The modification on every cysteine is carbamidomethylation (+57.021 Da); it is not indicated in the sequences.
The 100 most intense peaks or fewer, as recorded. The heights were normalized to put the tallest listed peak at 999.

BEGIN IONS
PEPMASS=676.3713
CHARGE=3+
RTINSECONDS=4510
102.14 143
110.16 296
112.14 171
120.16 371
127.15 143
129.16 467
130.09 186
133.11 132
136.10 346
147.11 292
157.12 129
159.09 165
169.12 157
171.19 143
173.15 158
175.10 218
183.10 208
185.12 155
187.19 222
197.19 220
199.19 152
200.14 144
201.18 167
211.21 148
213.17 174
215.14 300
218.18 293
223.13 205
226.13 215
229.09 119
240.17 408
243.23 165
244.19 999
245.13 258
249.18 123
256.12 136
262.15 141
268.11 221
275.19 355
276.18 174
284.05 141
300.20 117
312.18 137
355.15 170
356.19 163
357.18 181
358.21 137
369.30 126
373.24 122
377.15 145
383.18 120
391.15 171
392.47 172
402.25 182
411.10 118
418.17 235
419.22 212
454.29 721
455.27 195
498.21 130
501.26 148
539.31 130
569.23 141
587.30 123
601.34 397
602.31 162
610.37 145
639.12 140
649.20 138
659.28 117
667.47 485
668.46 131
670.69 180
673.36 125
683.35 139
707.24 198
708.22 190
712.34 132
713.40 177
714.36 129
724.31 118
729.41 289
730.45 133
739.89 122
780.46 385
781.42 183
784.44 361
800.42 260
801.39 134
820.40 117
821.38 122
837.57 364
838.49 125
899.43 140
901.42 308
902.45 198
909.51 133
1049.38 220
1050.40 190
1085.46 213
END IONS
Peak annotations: [(147.11, "y1 +K"), (244.19, "y2 +P"), (357.18, "y3 +L"), (454.29, "y4 +P"), (601.34, "y5 +F"), (729.41, "y6 +Q"), (800.42, "y7 +A"), (226.13, "b2 +KP"), (249.18, "b5^2+ +GLT"), (610.37, "b6 +L"), (667.47, "b7 +G"), (780.46, "b8 +I"), (837.57, "b9 +G"), (129.16, "y1-18"), (901.42, "y8 or y17^2+"), (120.16, "imm. F"), (455.27, "y4 13C"), (602.31, "y5 13C"), (668.46, "b7 13C"), (730.45, "y6 13C"), (781.42, "b8 13C"), (801.39, "y7 13C"), (838.49, "b9 13C")]
Sequence: KPGLTLGIGCETAQFPLPK (confidence 99%)
Chemical formula: C92H151N23O26S
Matched intensity: 34%
Bonds covered: 13 of 18
Precursor neutral mass: 2026.092 Da
Residues whose order the peaks leave open: K1-P2, G3-T5, C10-T12

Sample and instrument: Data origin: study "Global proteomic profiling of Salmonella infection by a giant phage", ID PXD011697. Origin (species): Salmonella phage SPN3US. Sample details: material: cells; medium: M9CA medium with glucose. Protein digestion was performed with trypsin. MS used: Orbitrap Fusion Lumos. Expect fragment mass errors of up to 0.5 m/z.